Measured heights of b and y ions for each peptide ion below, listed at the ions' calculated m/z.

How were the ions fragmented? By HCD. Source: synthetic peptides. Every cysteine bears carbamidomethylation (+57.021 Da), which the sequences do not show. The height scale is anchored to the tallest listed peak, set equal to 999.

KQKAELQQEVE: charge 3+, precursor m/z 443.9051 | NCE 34
148.060 999 y1;
247.129 90 y2;
257.161 50 b2;
349.713 70 b6++;
385.256 30 b3;
413.743 130 b7++;
456.293 20 b4;
477.772 150 b8++;
542.293 100 b9++;
585.336 50 b5;
698.420 50 b6;
826.478 60 b7;
954.537 20 b8;
1083.579 10 b9

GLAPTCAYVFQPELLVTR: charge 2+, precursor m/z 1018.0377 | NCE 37
171.113 549 b2;
175.119 250 y1;
242.150 110 b3;
276.167 150 y2;
339.203 10 b4;
375.235 120 y3;
440.250 20 b5;
488.319 150 y4;
600.281 30 b6;
601.403 330 y5;
730.446 40 y6;
827.499 999 y7;
834.381 20 b8;
955.557 330 y8;
1102.625 909 y9;
1201.694 539 y10;
1364.757 410 y11;
1435.794 220 y12;
1595.825 110 y13;
1696.873 70 y14;
1793.925 50 y15

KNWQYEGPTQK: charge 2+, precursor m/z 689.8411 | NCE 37
147.113 246 y1;
243.145 215 b2;
275.171 261 y2;
376.219 138 y3;
429.224 77 b3;
473.272 354 y4;
502.235 15 b8++;
530.293 999 y5;
557.283 61 b4;
659.336 277 y6;
720.346 61 b5;
822.399 446 y7;
849.389 61 b6;
906.410 138 b7;
950.458 108 y8;
1104.511 31 b9;
1136.537 138 y9;
1232.569 15 b10;
1250.580 92 y10

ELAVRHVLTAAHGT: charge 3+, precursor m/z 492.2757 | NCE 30
120.066 460 y1;
177.087 100 y2;
243.134 200 b2;
314.146 340 y3;
353.703 150 b6++;
385.183 110 y4;
403.238 210 b7++;
456.220 190 y5;
459.780 100 b8++;
510.303 80 b9++;
531.794 110 y10++;
545.822 80 b10++;
557.268 519 y6;
569.341 100 b5;
581.341 250 b11++;
616.847 999 y12++;
670.352 480 y7;
673.389 180 y13++;
678.381 80 b13++;
706.399 390 b6;
769.420 60 y8;
805.468 60 b7;
1161.674 50 b11

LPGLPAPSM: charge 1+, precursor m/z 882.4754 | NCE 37
150.058 20 y1;
211.144 110 b2;
237.090 160 y2;
268.166 659 b3;
334.143 999 y3;
381.250 80 b4;
405.180 130 y4;
502.233 130 y5;
549.340 30 b6;
615.317 20 y6;
769.391 30 y8

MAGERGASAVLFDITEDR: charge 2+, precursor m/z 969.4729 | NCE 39
175.119 999 y1;
203.085 111 b2;
260.106 63 b3;
290.146 349 y2;
520.236 143 y4;
633.320 634 y5;
748.347 95 y6;
775.402 79 y14++;
831.378 143 b9;
895.416 63 y7;
930.446 270 b10;
1008.500 238 y8;
1043.530 111 b11;
1265.637 174 y11;
1305.626 856 b13;
1336.674 95 y12;
1393.696 206 y13;
1648.800 79 b16;
1763.827 159 b17

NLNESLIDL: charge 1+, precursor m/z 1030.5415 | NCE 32
228.134 999 b2;
247.129 70 y2;
342.177 410 b3;
360.213 70 y3;
471.220 619 b4;
558.252 470 b5;
671.336 539 b6;
689.372 30 y6;
784.420 120 b7;
899.447 50 b8

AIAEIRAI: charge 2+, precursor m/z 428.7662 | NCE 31
132.102 10 y1;
185.128 160 b2;
256.166 20 b3;
359.240 40 y3;
472.324 310 y4;
601.367 170 y5;
654.393 20 b6;
672.404 999 y6;
785.488 20 y7

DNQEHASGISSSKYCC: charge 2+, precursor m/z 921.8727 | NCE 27
179.048 110 y1;
230.077 60 b2;
339.079 999 y2;
358.136 170 b3;
487.178 180 b4;
502.142 480 y3;
624.237 589 b5;
630.237 250 y4;
671.305 60 b13++;
678.787 350 y12++;
695.274 699 b6;
717.269 210 y5;
743.308 110 y13++;
752.837 480 b14++;
782.306 370 b7;
804.302 240 y6;
807.338 160 y14++;
832.852 899 b15++;
839.328 230 b8;
864.359 739 y15++;
891.333 709 y7;
952.412 669 b9;
1004.418 90 y8;
1039.444 190 b10;
1061.439 290 y9;
1126.476 90 b11;
1148.471 579 y10;
1213.508 140 b12;
1219.508 450 y11;
1341.603 360 b13;
1356.567 330 y12;
1485.610 80 y13;
1504.666 160 b14

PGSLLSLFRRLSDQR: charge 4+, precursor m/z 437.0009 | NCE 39
155.081 60 b2;
175.119 120 y1;
242.114 50 b3;
303.178 999 y2;
355.198 20 b4;
387.714 10 y6++;
464.269 30 y11+++;
501.963 30 y12+++;
505.237 20 y4;
530.974 70 y13+++;
549.981 240 y14+++;
639.357 40 y10++;
695.899 40 y11++